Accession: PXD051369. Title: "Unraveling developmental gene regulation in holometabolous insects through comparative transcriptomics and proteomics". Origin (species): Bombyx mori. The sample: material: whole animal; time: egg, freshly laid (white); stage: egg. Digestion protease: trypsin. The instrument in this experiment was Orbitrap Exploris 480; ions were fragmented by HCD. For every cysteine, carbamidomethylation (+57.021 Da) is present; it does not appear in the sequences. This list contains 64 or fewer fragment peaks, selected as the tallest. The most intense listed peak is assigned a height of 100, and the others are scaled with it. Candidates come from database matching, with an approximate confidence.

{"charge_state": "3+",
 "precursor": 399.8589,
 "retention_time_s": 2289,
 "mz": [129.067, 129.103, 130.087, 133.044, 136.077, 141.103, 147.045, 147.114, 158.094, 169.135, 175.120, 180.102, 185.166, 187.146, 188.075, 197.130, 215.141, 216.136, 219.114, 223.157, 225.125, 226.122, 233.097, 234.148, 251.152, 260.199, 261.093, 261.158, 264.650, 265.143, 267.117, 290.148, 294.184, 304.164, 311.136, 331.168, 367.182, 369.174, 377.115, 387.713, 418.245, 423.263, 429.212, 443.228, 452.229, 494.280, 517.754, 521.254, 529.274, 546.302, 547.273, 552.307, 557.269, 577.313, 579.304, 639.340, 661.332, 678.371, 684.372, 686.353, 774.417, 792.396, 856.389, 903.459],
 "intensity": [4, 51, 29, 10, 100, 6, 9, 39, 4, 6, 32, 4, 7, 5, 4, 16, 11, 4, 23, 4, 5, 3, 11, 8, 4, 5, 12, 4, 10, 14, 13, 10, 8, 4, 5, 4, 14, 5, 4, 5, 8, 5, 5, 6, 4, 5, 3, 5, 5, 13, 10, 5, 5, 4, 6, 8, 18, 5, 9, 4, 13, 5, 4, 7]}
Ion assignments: 136.077 = Y immonium, 175.120 = y1, 661.332 = y5, 265.143 = y4-NH3²⁺, 546.302 = y4, 267.117 = a2, 774.417 = y6, 264.650 = y4-H2O²⁺, 290.148 = y2, 418.245 = y3, 903.459 = y7, 443.228 = y7-H2O²⁺, 529.274 = y4-NH3, 387.713 = y6²⁺, 158.094 = y1-NH3, 452.229 = y7²⁺, 331.168 = y5²⁺, 517.754 = y8²⁺
Shortlist: {"YMELDQKDR": "99%"}
Modified residues: none; Formula: C50H80N14O18S; Calculated monoisotopic mass: 1196.5496 Da; Precursor error: +4.4 ppm; Protein: TROVE domain-containing protein (A0A8R1WIG7); Position in protein: 542-550; Protein's organism: Bombyx mori; Residues whose order the peaks leave open: none